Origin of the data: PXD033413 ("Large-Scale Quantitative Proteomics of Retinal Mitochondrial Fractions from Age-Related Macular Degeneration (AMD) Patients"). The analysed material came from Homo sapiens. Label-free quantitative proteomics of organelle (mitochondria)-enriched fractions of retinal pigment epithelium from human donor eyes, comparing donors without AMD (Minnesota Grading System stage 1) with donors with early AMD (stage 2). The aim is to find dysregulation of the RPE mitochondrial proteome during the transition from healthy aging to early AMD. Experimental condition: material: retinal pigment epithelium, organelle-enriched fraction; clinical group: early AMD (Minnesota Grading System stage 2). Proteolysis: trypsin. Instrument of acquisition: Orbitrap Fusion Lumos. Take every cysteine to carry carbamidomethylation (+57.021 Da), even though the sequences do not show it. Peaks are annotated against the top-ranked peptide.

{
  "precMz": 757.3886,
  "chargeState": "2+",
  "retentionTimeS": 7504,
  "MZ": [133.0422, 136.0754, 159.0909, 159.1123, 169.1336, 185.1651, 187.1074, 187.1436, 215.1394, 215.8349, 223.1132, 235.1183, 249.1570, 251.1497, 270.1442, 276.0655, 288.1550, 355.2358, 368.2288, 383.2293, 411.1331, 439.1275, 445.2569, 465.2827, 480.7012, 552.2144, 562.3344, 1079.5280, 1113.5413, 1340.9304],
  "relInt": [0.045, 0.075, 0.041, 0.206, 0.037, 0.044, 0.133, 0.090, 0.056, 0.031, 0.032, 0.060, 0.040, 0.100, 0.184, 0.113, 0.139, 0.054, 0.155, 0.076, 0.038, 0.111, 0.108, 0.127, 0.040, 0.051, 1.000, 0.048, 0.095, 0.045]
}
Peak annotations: y3 (368.2288), y4 (465.2827), y5 (562.3344), y9 (1113.5413), b2 (187.1074), b3 (288.1550), b3-H2O (270.1442), b4-H2O (383.2293), a2 (159.1123), internal TI-CO (187.1436), internal TI (215.1394), internal PH (235.1183), internal HL (251.1497), internal CD (276.0655), internal CDY (439.1275), internal LPPH (445.2569), internal ICDY (552.2144), imm. C(cam) (133.0422), imm. Y (136.0754)
Best hit: SVTICDYLPPHLV
Confidence: almost certain
Mods: only the fixed ones
Elemental formula: C69H108N16O20S
Mass error: -1.3 ppm
Share of listed intensity explained: 87%
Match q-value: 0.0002
Source protein: NADH dehydrogenase [ubiquinone] 1 alpha subcomplex subunit 10, mitochondrial (NDUFA10, O95299)
Position in protein: 192-204
Species: Homo sapiens
Cleavage: one end was not made by the enzyme
Order taken from the database: S1-V2, C5-L8, H11-V13